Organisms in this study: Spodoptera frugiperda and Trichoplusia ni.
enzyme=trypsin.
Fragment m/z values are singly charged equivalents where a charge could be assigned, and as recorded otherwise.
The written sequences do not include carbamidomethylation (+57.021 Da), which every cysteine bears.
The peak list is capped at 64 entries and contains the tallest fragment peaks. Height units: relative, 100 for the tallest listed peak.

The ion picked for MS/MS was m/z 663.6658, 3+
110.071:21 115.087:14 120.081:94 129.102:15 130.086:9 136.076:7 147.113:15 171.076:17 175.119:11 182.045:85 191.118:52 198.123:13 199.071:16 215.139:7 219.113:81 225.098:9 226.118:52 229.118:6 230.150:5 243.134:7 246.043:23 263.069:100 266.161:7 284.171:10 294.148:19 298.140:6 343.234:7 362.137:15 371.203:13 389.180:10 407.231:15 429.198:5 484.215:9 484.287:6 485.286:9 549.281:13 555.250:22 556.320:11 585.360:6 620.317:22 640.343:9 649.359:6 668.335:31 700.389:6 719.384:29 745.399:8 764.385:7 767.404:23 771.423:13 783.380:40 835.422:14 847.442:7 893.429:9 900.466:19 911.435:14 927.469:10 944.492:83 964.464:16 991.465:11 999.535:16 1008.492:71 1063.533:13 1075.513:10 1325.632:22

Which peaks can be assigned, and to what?
110.07: immonium H, 120.08: immonium F, 129.10: y1-H2O+, 130.09: y1-NH3+, 147.11: y1+, 266.16: y2-H2O+, 284.17: y2+, 371.20: y3+, 484.22: b5+, 484.29: y4+, 555.25: b6+, 640.34: a7+, 668.34: b7+, 745.40: y6+, 767.40: b8+, 1075.51: y9+

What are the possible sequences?
* SSTHAALVFSNENFLSHK (secure)